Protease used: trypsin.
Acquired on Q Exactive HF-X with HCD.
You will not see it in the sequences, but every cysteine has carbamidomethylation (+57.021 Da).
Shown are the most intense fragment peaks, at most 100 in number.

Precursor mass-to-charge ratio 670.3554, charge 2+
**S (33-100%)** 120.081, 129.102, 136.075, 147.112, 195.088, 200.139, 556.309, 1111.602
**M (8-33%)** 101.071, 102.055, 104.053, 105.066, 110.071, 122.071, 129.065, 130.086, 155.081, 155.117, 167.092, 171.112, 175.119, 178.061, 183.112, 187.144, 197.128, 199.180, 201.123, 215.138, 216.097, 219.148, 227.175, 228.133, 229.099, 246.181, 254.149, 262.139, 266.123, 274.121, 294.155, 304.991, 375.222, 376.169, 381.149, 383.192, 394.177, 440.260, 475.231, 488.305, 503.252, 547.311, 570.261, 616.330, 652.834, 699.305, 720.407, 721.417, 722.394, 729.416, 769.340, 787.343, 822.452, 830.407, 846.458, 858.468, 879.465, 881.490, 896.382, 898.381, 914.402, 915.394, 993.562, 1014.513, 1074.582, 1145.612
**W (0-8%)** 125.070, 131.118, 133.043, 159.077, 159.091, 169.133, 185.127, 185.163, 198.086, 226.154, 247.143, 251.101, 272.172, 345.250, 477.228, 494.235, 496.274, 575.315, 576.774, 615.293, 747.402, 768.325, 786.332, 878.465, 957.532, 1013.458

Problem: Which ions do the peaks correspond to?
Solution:
| m/z | ion |
|---|---|
| 147.112 | y1 |
| 262.139 | y2 |
| 375.222 | y3 |
| 488.305 | y4 |
| 747.402 | y6 |
| 1074.582 | y9 |
| 1145.612 | y10 |
| 195.088 | b2 |
| 266.123 | b3 |
| 381.149 | b4 |
| 494.235 | b5 |
| 129.102 | y1-H2O |
| 130.086 | y1-NH3 |
| 167.092 | a2 |
| 101.071 | Imm-Q |
| 104.053 | Imm-M |
| 110.071 | Imm-H |

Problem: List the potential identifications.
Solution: GHADIVQMLLDK
Assignment confidence: 99%

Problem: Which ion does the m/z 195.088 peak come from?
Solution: m/z 195.088 is b2: the first 2 residues (GH), charge 1+.

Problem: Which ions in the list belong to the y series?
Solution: y1, y2, y3, y4, y6, y9 and y10.

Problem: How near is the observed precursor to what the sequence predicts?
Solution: Error -0.2 ppm vs. calculated m/z 670.3556.

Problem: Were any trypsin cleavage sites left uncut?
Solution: No.